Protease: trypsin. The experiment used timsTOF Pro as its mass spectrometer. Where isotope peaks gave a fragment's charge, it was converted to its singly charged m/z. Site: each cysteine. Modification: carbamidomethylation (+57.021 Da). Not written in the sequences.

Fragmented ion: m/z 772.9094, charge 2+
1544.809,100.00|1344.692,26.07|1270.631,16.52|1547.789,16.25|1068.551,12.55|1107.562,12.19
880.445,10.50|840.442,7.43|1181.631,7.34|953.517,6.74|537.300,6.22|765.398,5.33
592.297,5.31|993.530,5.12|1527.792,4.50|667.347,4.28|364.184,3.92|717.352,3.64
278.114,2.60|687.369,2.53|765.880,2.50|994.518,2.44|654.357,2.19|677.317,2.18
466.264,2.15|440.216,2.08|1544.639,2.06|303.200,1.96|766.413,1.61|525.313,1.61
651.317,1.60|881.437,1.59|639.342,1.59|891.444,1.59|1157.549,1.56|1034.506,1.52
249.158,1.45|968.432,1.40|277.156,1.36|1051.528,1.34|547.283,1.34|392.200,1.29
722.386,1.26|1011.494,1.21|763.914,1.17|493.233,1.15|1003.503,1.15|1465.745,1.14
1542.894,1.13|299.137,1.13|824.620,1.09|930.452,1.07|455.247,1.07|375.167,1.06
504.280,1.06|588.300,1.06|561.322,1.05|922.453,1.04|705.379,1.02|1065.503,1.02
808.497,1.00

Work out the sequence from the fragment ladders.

With m/z 772.9094 and charge 2+, the precursor has a neutral mass of 1543.804 Da.

Series: y; read from: C-terminus; start: water plus a proton (19.018):
y? 525.313: +506.295 = an open gap
y? 654.357: +129.044 = E
y? 840.442: +186.085 = W
y? 953.517: +113.075 = L/I
y? 1068.551: +115.034 = D
y? 1181.631: +113.080 = L/I
y? 1344.692: +163.061 = Y
Delta mass, final y ion to intact peptide (MH+): 200.12 = maybe L/I + S, or T + V; order not shown

b series (read from the N-terminus; start 1.007, a proton):
b? 364.184: +363.177 = an open gap
b? 592.297: +228.113 = maybe D + L/I, or E + V, or M + P; order not shown
b? 705.379: +113.082 = L/I
b? 1157.549: +452.170 = an open gap
b? 1270.631: +113.082 = L/I
Subtracting water and the last b ion from MH+: 256.17 = maybe K + K, or K + Q; order not shown

Between the cleavages of b 1157.549 and y 525.313, by the precursor mass: 137.04 = H

Result: [200.12]YLDLWEHL[256.17], incomplete where a mass is shown. Each L may be isoleucine.

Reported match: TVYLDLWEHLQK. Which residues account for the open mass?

TV weighs 200.116, for the gap of 200.12.
QK weighs 256.154, for the gap of 256.17.
The peptide's calculated mass is 1543.803 Da.

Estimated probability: 0.99
Assigned peaks:
  364.184 b3
  525.313 y4
  592.297 b5
  654.357 y5
  687.369 b6-H2O
  705.379 b6
  722.386 y11^2+
  763.914 prec-H2O^2+
  840.442 y6
  953.517 y7
  1051.528 y8-NH3
  1068.551 y8
  1157.549 b9
  1181.631 y9
  1270.631 b10
  1344.692 y10
  1544.809 prec